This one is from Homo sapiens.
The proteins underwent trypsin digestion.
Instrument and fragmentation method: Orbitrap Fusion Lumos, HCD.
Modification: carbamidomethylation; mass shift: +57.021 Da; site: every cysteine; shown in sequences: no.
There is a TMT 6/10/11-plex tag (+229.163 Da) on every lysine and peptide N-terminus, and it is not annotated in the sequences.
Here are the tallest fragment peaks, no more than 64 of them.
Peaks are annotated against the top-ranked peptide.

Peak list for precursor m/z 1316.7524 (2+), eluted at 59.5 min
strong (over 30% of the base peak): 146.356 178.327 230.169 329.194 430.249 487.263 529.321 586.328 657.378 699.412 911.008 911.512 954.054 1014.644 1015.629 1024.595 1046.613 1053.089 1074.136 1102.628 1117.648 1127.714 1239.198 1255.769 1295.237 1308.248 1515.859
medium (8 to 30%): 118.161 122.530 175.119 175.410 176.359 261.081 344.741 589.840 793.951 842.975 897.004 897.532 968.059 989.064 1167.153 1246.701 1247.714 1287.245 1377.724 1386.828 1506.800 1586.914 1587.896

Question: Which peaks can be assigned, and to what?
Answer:
| m/z | ion |
|---|---|
| 175.119 | y_1 |
| 329.194 | y_3 |
| 487.263 | y_5 |
| 586.328 | y_6 |
| 699.412 | y_7 |
| 1046.613 | y_10 |
| 1117.648 | y_11 |
| 1246.701 | y_12 |
| 1377.724 | y_13 |
| 430.249 | b_2 |
| 529.321 | b_3 |
| 657.378 | b_4 |
| 1014.644 | b_5 |
| 1127.714 | b_6 |
| 1255.769 | b_7 |
| 1386.828 | b_8 |
| 1515.859 | b_9 |
| 1586.914 | b_10 |
| 793.951 | b_10^2+ |
| 911.008 | b_12^2+ |
| 1308.248 | prec-NH3^2+ |
| 230.169 | intact tag |
| 911.512 | b_12^2+ isotope |
| 1247.714 | y_12 isotope |

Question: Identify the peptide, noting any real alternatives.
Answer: AEVQKLQMEAPHIIVGTPGR
Posterior probability: 98%

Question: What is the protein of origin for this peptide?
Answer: Eukaryotic initiation factor 4A-I (EIF4A1, P60842), residues 142 to 161.

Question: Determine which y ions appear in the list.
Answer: y1, y3, y5, y6, y7, y10, y11, y12 and y13.